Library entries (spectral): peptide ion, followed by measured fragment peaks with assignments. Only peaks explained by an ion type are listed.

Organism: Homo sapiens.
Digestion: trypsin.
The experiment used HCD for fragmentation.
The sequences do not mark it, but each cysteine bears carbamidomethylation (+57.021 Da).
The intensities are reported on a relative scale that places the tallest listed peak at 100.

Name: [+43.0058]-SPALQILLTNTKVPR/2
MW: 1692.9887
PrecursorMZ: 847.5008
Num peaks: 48
141.10 5 internal PA-CO
169.10 19 internal PA
175.12 5 y1
210.09 15 b2-H2O
214.16 4 internal LQ-CO
228.10 8 b2
242.15 12 internal LQ
255.15 3 y2-NH3
272.17 29 y2
282.18 19 internal PAL
299.13 45 b3
313.19 4 internal ALQ
355.23 8 internal LQI
371.24 11 y3
410.24 51 internal PALQ
412.22 16 b4
426.27 2 internal ALQI
499.33 4 y4
521.32 5 y9++
523.25 3 b5-NH3
523.32 22 internal PALQI
540.28 7 b5
577.87 2 y10++
600.38 5 y5
632.89 3 y11-H2O++
633.38 5 y11-NH3++
636.41 10 internal PALQIL
641.90 3 y11++
653.36 7 b6
698.44 7 y12++
714.42 16 y6
733.96 2 y13++
773.48 3 y14-H2O++
773.97 4 y14-NH3++
782.48 24 y14++
815.47 42 y7
910.55 2 y8-H2O
911.53 4 y8-NH3
928.56 66 y8
1024.61 3 y9-NH3
1041.64 100 y9
1137.70 2 y10-NH3
1154.72 56 y10
1264.77 3 y11-H2O
1265.76 10 y11-NH3
1282.78 56 y11
1395.87 16 y12
1466.91 7 y13
How sure: confident